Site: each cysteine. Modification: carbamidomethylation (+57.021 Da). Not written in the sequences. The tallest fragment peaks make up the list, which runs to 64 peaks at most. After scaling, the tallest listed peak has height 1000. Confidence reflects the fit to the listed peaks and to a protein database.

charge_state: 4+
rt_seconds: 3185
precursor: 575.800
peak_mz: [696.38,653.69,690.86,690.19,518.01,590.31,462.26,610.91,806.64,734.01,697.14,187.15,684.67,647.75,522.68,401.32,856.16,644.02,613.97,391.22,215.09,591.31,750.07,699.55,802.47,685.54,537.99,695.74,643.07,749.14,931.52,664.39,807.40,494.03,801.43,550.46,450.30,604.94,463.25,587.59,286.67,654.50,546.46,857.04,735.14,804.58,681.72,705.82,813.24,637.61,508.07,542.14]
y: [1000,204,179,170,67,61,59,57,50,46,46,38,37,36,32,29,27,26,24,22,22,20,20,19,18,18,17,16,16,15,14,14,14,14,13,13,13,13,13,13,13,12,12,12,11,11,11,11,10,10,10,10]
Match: TLQQEREELNKELVQASER (prob. 0.99)
Molecular formula: C95H162N30O36
Calculated monoisotopic mass: 2299.1768 Da
Backbone bonds with an ion: 7 of 18
Order not fixed by the main ion series: T1-L2, Q4-E8, L9-L13, S17-R19
Ions assigned: 391.22 y3, 462.26 y4, 590.31 y5, 644.02 y11²⁺, 653.69 y16³⁺, 696.38 y17³⁺, 215.09 b2, 806.64 b13²⁺, 856.16 b14²⁺, 690.19 y17-H2O³⁺, 187.15 a2, 463.25 y4 iso1, 591.31 y5 iso1

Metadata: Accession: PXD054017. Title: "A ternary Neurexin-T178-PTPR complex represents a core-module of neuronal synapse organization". Species in the dataset: Mus musculus and Rattus norvegicus. Sample conditions: material: brain membrane fraction; treatment: affinity purification with anti-NRX1-3; method: Orbitrap Elite, CID top10. Digested with trypsin. The spectra were recorded with CID fragmentation. Fragment masses are of low resolution, good to about 0.5 m/z.